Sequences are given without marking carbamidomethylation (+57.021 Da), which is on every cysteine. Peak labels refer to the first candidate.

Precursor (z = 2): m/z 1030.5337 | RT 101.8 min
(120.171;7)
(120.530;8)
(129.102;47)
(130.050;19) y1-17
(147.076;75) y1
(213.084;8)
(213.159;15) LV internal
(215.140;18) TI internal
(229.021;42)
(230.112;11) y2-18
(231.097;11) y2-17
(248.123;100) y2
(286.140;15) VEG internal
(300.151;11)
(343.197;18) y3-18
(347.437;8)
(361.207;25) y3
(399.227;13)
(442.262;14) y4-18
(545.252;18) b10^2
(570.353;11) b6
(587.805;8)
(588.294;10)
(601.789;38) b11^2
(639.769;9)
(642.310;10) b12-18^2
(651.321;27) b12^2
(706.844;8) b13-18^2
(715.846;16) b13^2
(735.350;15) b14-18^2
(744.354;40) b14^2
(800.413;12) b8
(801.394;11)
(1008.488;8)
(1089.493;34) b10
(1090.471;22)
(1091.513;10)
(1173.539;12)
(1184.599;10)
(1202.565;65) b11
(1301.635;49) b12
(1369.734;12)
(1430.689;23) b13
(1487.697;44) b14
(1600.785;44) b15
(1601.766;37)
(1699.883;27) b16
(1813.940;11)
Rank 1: KLGGTIDDCELVEGLVLTQ
Certainty: 99%
Close rivals: none
PTMs: only the fixed ones
Bonds covered: 11 of 18
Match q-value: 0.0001
Source protein: T-complex protein 1 subunit delta (CCT4, P50991)
Position in protein: 213-231
Species: Homo sapiens
Order not fixed by the main ion series: K1-I6, C9-E10

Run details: The sample analysed here came from Homo sapiens. 1% sarkosyl extraction of frontal cortex, 100,000g pellet, trypsin or Lys-N digestion, stable isotope labelled standards, label-free LC-MS/MS on Orbitrap. The proteins were cleaved with Lys-N. Mass spectrometer: Orbitrap Eclipse. Fragmentation method: HCD.